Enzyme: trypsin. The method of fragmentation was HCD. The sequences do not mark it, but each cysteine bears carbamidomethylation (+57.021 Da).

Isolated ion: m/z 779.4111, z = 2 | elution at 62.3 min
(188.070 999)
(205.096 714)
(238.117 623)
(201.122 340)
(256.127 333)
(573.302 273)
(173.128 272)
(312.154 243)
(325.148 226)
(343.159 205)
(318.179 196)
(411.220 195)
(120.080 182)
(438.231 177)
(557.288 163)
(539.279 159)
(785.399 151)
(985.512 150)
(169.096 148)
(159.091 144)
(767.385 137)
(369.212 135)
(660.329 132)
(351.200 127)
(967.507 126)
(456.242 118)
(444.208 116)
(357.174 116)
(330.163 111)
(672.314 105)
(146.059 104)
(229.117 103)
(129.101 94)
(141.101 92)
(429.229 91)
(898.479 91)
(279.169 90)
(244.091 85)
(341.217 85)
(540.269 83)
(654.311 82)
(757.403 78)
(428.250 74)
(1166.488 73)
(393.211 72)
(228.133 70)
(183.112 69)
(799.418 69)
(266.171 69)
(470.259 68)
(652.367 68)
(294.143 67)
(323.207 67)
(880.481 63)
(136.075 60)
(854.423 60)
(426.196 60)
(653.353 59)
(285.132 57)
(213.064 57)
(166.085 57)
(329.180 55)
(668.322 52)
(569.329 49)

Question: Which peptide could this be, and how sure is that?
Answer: EVTVQDLLSPASIW - 0.99

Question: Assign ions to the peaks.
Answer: y1+ (205.096), int(SPA-H2O) (238.117), a2+ (201.122), int(SPA) (256.127), y5+ (573.302), b3-H2O+ (312.154), int(VQD) (343.159), y2+ (318.179), b4-H2O+ (411.220), b5+ (557.288), b5-H2O+ (539.279), b7+ (785.399), b9+ (985.512), int(PA) (169.096), immonium W (159.091), b7-H2O+ (767.385), int(LSPA) (369.212), y6+ (660.329), b9-H2O+ (967.507), int(VQDL) (456.242), int(TVQD) (444.208), int(QDL) (357.174), b3+ (330.163), b6+ (672.314), b2+ (229.117), int(PA-CO) (141.101), b4+ (429.229), b8+ (898.479), int(QD) (244.091), b6-H2O+ (654.311), a7+ (757.403), int(VTVQ) (428.250), int(VQ) (228.133), int(QDLL) (470.259), int(TVQ) (329.180)

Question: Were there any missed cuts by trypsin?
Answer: The peptide contains none.

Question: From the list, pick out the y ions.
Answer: y1, y2, y5 and y6.